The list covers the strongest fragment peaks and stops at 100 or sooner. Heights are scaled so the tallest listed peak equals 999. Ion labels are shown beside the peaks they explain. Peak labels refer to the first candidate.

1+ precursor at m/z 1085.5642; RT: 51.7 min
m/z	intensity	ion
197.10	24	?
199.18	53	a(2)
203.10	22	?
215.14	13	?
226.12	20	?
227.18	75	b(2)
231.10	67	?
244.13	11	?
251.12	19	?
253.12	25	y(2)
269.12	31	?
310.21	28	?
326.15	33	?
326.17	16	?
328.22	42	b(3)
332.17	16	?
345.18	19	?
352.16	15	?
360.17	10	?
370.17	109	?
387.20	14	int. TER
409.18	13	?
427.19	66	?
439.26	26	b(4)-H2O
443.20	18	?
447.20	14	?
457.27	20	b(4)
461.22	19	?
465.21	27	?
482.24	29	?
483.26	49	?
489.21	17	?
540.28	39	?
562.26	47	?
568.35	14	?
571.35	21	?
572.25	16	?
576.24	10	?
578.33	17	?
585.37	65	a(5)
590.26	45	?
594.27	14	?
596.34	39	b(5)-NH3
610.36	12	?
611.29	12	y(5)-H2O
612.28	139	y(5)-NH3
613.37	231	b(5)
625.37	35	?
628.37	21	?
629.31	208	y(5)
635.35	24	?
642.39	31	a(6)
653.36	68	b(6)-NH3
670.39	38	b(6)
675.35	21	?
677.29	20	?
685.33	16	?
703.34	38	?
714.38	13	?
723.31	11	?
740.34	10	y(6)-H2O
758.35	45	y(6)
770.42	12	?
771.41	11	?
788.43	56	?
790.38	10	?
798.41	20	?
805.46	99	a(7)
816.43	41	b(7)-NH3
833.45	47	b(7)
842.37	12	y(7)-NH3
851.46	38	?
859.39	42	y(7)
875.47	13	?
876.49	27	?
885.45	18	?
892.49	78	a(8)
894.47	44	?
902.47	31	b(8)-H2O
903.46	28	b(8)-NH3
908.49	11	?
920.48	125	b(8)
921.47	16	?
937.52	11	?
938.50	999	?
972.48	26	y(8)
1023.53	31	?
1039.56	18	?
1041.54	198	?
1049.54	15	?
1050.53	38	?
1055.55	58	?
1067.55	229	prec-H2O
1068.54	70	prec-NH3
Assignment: ILTERGYSF (high)
Modifications: none; Elemental formula: C50H76N12O15; Bonds covered: 8 of 8; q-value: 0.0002; Observed mass: 1084.557 Da

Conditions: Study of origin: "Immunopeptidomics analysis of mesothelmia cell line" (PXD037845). The sample was sourced from Homo sapiens. Data were acquired on peptides that had not been treated with a protease. Spectra from Orbitrap Fusion.